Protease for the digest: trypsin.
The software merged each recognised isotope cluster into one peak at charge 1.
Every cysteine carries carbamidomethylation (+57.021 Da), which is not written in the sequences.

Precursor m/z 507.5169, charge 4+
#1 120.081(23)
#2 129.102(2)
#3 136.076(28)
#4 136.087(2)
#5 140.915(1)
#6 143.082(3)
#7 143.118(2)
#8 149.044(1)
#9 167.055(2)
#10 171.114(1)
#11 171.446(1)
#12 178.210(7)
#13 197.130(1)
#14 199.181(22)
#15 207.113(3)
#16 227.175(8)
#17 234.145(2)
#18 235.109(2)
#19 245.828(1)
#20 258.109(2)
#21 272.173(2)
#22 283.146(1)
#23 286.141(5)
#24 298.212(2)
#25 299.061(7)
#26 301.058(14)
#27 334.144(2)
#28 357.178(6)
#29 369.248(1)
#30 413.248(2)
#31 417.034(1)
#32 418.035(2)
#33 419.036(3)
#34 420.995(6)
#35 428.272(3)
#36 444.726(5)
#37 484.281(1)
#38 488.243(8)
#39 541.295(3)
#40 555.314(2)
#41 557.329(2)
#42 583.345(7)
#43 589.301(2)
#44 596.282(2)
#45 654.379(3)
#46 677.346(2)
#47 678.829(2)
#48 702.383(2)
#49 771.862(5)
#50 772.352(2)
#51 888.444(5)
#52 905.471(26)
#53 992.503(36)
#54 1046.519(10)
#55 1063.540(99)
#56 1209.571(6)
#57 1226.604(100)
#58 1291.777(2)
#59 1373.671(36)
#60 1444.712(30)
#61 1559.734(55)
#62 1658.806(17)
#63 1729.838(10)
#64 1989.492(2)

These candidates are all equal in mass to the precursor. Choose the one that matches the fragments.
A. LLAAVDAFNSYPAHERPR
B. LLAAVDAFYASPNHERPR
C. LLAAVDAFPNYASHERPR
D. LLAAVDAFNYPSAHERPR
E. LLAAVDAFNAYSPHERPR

B, namely LLAAVDAFYASPNHERPR.

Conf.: secure, 99%
Ions assigned:
y2	272.173
y3	428.272
y7	905.471
y8	992.503
y9	1063.540
y10	1226.604
y11	1373.671
y12	1444.712
y13	1559.734
y14	1658.806
y15	1729.838
b2	227.175
b3	298.212
b4	369.248
b6	583.345
b7	654.379
y5-NH3	677.346
y7-NH3	888.444
y7-NH3^2	444.726
y8-NH3^2	488.243
y9-NH3	1046.519
y10-NH3	1209.571
y11-NH3^2	678.829
y13-NH3^2	771.862
a2	199.181
internal-AA	143.082
internal-AV-CO	143.118
internal-AV	171.114
internal-YA-CO	207.113
internal-YA	235.109
internal-AVD	286.141
internal-AAVD	357.178
immonium F	120.081
immonium Y	136.076